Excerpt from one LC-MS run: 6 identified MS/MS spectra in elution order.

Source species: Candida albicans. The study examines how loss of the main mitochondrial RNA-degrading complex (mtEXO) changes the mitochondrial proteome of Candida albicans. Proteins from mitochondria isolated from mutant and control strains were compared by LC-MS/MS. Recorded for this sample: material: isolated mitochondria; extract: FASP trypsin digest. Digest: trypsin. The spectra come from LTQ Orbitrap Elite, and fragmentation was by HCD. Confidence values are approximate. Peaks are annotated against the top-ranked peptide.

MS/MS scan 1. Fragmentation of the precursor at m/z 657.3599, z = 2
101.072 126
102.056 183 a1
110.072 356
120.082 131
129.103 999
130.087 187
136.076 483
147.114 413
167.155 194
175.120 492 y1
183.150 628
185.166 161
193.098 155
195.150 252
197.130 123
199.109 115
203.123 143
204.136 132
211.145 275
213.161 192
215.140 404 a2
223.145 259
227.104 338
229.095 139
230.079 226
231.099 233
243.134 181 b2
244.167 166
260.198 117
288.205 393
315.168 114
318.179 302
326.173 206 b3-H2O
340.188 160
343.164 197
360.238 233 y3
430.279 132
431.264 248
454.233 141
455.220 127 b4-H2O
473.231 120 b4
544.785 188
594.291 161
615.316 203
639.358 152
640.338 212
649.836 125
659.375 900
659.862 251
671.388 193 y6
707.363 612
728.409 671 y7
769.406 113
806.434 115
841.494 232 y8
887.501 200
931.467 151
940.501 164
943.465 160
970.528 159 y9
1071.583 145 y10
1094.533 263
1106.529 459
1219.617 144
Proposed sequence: ELTEIGPVDGKR, probability 99%

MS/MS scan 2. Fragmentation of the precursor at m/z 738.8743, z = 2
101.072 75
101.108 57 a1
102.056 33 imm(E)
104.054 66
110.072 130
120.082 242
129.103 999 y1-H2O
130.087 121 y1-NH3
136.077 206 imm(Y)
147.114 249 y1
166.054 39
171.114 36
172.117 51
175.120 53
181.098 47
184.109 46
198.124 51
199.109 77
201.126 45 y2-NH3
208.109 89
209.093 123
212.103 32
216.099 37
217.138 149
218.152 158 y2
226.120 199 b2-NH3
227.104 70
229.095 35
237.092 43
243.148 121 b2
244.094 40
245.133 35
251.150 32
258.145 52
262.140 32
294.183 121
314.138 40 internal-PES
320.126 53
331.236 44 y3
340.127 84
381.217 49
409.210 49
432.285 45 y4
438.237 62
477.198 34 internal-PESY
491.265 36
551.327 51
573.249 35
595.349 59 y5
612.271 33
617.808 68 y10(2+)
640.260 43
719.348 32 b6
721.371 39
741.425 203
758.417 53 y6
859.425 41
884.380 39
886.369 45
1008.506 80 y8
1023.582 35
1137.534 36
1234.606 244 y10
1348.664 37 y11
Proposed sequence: KNPESYYYTIAK, probability 99%

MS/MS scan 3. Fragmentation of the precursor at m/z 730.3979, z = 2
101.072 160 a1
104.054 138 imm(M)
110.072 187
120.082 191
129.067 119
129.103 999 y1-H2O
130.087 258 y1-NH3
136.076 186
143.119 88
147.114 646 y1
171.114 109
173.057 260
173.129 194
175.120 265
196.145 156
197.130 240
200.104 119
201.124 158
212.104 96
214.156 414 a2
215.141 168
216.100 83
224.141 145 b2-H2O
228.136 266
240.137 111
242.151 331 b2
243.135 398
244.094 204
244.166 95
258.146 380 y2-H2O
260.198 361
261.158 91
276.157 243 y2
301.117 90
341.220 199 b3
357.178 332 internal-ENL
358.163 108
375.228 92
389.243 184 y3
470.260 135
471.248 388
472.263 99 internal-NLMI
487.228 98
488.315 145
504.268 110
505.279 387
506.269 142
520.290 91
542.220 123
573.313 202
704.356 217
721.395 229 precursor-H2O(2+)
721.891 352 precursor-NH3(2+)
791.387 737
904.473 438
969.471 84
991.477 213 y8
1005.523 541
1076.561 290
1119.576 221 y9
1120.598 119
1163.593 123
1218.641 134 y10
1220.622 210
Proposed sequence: QLVKDENLMIEK, probability 99%

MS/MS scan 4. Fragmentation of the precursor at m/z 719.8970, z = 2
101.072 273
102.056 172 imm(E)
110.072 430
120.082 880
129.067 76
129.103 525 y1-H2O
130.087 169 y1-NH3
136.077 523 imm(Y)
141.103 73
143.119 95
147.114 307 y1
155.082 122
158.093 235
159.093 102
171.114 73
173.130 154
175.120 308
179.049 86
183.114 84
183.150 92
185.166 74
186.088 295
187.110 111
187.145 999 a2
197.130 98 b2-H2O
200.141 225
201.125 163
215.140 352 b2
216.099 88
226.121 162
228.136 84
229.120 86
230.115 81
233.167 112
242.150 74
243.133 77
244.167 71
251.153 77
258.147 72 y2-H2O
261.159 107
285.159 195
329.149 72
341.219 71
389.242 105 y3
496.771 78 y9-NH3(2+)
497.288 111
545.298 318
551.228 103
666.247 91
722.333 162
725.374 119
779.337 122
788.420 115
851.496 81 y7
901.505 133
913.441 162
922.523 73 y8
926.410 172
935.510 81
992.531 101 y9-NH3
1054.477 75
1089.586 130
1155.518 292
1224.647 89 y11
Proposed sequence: TLTNSAYSLVLEK, probability 90%

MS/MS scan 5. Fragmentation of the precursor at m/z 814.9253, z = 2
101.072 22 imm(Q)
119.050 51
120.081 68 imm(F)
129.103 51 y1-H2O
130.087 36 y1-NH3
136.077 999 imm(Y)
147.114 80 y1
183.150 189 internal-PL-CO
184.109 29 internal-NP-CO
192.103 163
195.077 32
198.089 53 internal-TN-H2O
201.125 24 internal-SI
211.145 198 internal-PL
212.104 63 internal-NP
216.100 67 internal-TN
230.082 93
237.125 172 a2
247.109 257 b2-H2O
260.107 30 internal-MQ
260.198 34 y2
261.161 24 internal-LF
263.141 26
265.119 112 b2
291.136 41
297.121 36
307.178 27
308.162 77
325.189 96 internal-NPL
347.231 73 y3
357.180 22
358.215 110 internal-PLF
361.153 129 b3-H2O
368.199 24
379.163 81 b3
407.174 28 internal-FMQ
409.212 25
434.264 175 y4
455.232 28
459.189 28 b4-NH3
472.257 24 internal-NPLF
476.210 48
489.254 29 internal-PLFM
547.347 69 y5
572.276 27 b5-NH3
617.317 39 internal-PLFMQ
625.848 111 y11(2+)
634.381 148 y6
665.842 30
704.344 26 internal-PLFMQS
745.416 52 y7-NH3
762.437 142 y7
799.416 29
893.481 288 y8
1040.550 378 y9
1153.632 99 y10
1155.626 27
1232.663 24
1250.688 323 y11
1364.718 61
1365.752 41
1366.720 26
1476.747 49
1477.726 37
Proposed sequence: YTNPLFMQSISSLK, probability 99%

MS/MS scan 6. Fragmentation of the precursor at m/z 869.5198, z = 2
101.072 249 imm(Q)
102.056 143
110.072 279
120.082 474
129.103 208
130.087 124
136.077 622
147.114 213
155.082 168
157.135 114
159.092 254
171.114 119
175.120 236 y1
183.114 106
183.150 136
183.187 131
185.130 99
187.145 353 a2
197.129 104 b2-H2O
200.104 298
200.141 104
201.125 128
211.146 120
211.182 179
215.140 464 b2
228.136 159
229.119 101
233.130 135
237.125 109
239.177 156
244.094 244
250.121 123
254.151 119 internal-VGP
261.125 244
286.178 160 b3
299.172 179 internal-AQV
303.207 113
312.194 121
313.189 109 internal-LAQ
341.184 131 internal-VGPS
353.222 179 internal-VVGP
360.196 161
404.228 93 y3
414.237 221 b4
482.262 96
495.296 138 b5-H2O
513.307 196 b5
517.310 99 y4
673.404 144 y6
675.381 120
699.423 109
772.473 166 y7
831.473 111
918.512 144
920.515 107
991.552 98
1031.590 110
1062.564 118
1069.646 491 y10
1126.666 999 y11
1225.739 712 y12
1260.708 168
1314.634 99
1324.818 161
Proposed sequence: TLAQVVGPSIVGVITQR, probability 99%